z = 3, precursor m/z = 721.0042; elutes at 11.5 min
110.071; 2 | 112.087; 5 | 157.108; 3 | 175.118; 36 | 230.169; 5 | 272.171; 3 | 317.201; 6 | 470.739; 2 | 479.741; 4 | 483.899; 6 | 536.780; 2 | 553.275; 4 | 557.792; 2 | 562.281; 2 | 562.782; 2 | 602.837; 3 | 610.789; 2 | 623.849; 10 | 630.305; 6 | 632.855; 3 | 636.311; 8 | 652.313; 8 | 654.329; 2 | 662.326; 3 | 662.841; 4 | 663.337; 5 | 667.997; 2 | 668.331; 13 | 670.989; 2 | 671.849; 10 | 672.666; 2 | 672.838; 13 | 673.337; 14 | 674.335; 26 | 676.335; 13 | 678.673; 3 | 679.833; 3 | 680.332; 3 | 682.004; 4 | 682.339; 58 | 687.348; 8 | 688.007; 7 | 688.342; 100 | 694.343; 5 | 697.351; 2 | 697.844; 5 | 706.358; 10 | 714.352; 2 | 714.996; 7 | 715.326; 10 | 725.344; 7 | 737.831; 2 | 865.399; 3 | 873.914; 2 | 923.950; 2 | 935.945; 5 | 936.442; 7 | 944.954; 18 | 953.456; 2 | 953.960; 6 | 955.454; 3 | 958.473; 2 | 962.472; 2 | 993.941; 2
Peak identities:
175.118  y1
652.313  y5
737.831  y11²⁺
317.201  b1
687.348  b5
958.473  b7
479.741  b7²⁺
557.792  b8²⁺
671.849  b10²⁺
993.941  b15²⁺
157.108  y1-H2O
553.275  y9-H3PO4²⁺
610.789  y10-H3PO4²⁺
873.914  y15-H3PO4²⁺
470.739  b7-H2O²⁺
662.841  b10-H2O²⁺
663.337  b10-NH3²⁺
706.358  b11-H3PO4²⁺
944.954  b15-H3PO4²⁺
688.342  precursor-H3PO4³⁺
714.996  precursor-H2O³⁺
715.326  precursor-NH3³⁺
110.071  Imm-H
112.087  Imm-R-NH3
230.169  tag ion
Sequence: [+229.1629]-SPASDRDRVES[+79.9663]PHQDR (confidence 99%)
Modified residues: a TMT 6/10/11-plex tag on the N-terminus and phosphorylation on S11; Elemental formula: C81[13C]4H139N29[15N]O34P; Mass error: -0.2 ppm; Protein match: Terminal uridylyltransferase 7 (tut7, A0AC58JMP8)

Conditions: The sample derives from Danio rerio. Recorded for this sample: material: liver; extract: IMAC phosphopeptide enrichment; tmt mix: wild type and elovl6 knockout livers. Digestion of the proteins employed trypsin. Tandem mass spectra were obtained on Q Exactive Plus by means of HCD fragmentation.